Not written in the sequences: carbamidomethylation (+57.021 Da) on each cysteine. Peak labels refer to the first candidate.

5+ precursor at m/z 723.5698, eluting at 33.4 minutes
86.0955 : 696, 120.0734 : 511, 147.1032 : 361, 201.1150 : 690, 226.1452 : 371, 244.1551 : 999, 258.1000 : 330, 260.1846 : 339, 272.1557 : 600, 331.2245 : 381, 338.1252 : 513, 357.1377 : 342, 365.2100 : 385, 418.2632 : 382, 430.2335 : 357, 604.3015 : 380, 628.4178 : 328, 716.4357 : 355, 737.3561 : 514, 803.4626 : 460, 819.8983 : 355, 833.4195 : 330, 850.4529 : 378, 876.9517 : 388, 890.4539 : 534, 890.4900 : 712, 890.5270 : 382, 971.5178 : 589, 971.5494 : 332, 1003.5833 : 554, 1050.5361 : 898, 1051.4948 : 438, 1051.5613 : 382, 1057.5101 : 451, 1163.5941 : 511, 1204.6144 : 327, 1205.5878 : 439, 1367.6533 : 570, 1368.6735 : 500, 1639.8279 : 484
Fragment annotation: 1057.5101 -> y8; 1367.6533 -> y10; 819.8983 -> y13++; 1205.5878 -> b11; 833.4195 -> b8-H2O; 86.0955 -> Imm-L/I
Hits:
1. EEPAPVVEEKPAVESGTIIASIYFDFDKYEIK (possible)
2. QEPAPVVEEKPAVESGTIIASIYFDFDKYEIK selected as M+1 (unlikely)
More than one peptide fits the precursor and some of the fragments.
Measured neutral mass: 3612.813 Da

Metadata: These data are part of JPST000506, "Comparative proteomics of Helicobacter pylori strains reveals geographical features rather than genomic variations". The sample: organism: Helicobacter pylori. enzyme=trypsin.